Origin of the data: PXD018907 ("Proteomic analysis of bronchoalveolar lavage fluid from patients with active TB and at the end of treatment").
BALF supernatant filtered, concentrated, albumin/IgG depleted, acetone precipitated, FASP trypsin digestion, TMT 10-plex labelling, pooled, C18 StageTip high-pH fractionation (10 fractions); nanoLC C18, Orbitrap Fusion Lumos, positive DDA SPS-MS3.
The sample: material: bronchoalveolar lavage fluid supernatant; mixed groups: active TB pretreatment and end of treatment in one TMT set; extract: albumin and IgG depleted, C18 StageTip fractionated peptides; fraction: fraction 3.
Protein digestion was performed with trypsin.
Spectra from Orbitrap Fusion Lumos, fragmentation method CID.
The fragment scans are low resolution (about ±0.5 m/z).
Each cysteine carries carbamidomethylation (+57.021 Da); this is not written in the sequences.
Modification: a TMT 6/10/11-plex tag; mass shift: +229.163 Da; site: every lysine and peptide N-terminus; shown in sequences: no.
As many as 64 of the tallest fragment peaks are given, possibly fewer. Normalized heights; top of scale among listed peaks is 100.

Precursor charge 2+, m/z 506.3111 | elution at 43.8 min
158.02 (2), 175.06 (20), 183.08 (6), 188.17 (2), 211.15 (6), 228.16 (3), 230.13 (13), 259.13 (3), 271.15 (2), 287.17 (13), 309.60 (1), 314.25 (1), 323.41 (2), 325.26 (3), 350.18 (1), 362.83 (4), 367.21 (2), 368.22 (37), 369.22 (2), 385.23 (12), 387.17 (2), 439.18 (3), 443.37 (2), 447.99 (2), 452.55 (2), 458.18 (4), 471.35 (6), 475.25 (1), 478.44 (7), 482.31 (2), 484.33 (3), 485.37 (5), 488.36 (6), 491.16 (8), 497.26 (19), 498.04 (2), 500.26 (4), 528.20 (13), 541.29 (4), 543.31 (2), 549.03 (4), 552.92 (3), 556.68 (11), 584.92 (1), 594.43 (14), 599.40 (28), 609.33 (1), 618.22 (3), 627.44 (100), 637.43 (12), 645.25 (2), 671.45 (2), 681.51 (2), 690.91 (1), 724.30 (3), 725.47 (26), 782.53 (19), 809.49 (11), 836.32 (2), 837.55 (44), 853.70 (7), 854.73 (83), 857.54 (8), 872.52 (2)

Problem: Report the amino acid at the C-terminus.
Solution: Arginine (R)

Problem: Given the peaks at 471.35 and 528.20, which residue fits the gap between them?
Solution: Delta = 56.85; match: glycine (G) (residue mass 57.02).

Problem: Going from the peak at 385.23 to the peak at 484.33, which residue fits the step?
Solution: The residue mass of valine (V) is 99.07, which matches the gap of 99.10.

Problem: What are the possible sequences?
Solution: GPSGVPLR
ID confidence: near certain, 99%

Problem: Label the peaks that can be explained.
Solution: y1-NH3 158.02 | y1 175.06 | a1 259.13 | b1 287.17 | y3-NH3 368.22 | y3-NH3 isotope 369.22 | y3 385.23 | b3 471.35 | y4 484.33 | p-H2O++ 497.26 | b4 528.20 | y5 541.29 | a5 599.40 | b5 627.44 | b6 724.30 | y7 725.47 | a7 809.49 | b7 837.55